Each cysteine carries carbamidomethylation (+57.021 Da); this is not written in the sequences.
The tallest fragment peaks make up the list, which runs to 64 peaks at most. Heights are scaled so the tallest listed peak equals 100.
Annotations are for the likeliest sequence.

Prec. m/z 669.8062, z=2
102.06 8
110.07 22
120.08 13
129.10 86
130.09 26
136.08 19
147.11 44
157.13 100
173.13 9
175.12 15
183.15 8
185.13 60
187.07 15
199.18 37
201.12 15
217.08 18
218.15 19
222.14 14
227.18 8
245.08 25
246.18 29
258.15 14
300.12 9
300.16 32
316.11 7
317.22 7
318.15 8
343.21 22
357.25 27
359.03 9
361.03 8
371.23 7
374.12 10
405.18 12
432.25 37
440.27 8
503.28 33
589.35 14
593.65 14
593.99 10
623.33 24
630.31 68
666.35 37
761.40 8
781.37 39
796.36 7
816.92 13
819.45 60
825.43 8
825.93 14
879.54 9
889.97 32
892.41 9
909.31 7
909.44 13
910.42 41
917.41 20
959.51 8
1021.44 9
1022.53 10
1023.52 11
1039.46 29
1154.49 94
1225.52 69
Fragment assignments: immonium E = 102.06 | y1-18 = 129.10 | y1-17 = 130.09 | immonium Y = 136.08 | y1 = 147.11 | a2 = 157.13 | b2 = 185.13 | int AD = 187.07 | int DE = 245.08 | y2 = 246.18 | b3 = 300.16 | int ADE = 316.11 | int DEE = 374.12 | y4 = 432.25 | y5 = 503.28 | y6 = 666.35 | y7 = 781.37 | y8-18 = 892.41 | y8 = 910.42 | y9-18 = 1021.44 | y9 = 1039.46 | y10 = 1154.49 | y11 = 1225.52
Candidate: IADEEDYAGEVK [near certain, 99%]
Modified residues: none; Formula: C57H87N13O24; Theoretical neutral mass: 1337.5987 Da; Precursor mass error: -0.6 ppm; Share of listed intensity explained: 57%; Bond coverage: 10 of 11
Probably mixed in: DTTAAHQALLVAK, charge 2, m/z 669.87; its peaks: b2 = 217.08 | y2 = 218.15 | y3 = 317.22 | b8 = 796.36 | y8 = 879.54 | b9 = 909.44

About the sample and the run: The material is from Homo sapiens. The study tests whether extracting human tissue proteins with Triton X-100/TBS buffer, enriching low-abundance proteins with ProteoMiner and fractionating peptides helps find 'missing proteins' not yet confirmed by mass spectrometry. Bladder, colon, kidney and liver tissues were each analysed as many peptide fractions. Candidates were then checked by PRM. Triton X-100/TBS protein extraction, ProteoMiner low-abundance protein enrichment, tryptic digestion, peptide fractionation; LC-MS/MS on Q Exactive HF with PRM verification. Sample conditions: material: bladder tissue; method: LC-MS/MS, Q Exactive HF. Fragmentation by HCD.